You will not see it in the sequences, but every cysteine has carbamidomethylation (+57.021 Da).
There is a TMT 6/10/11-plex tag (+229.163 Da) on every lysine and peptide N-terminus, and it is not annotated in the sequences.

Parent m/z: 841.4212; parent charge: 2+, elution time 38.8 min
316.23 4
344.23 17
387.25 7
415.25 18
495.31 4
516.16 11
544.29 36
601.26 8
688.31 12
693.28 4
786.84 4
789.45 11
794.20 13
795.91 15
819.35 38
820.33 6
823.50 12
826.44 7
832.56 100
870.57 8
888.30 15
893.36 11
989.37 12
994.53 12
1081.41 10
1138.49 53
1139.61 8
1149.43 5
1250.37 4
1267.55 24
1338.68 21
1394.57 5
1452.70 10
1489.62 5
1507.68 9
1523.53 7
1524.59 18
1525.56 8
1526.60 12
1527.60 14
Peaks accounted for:
693.28,y_6
794.20,y_7
893.36,y_8
994.53,y_9
1081.41,y_10
1138.49,y_11
1267.55,y_12
1338.68,y_13
344.23,b_1
415.25,b_2
544.29,b_3
601.26,b_4
688.31,b_5
789.45,b_6
888.30,b_7
989.37,b_8
1149.43,b_9
1394.57,b_12
1507.68,b_13
870.57,b_7-H2O
1489.62,b_13-H2O
316.23,a_1
387.25,a_2
516.16,a_3 or y_5-NH3
832.56,prec-H2O 2+
1139.61,y_11 M+1
Candidate: NAEGSTVTCTGSIR
Estimated confidence: 99%
Close rivals: none in contention
Modifications: only the fixed ones
Formula: C64[13C]4H117N20[15N]O26S
Bonds covered: 11 of 13
Protein's organism: Mus musculus

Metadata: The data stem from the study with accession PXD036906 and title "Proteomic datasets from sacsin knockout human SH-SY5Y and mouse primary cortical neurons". Sample origin: Mus musculus. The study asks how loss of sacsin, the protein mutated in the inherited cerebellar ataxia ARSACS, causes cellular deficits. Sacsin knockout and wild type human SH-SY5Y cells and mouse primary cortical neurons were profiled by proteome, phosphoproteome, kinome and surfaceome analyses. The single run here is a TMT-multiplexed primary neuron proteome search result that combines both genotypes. The sample was digested using trypsin. Fragmentation by CID. Fragments were measured at unit resolution, so match them within 0.5 m/z.